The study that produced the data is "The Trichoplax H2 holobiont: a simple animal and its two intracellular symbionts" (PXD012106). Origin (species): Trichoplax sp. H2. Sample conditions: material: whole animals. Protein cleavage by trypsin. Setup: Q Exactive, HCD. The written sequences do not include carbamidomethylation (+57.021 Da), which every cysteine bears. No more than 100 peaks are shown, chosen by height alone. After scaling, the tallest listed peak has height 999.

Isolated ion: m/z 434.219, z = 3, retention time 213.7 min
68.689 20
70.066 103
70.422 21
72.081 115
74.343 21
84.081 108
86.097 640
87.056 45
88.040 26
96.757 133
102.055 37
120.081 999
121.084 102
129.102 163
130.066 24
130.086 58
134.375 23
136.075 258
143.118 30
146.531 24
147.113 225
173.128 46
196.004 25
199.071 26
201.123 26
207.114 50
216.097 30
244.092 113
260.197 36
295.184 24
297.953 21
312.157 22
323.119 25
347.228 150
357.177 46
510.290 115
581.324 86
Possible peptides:
1. NELESFAYSLK (prob. 99%)
PTMs: none
Calculated mass: 1299.6347 Da
Intensity explained: 82%
Backbone bonds with an ion: 7 of 10
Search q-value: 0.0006
From protein: Endoplasmic reticulum chaperone BIP (TRIADDRAFT_63625, B3RNC0)
Position in protein: 564-574
Marked peaks: 120.08: imm(F); 86.10: imm(L/I); 136.08: imm(Y); 147.11: y1; 129.10: y1-H2O; 347.23: y3; 510.29: y4; 244.09: b2; 84.08: imm(K-NH3); 121.08: imm(F) isotope; 581.32: y5; 130.09: y1-NH3; 357.18: b3; 173.13: internal-SL-CO; 87.06: a1; 102.06: imm(E); 260.20: y2; 216.10: a2; 201.12: internal-SL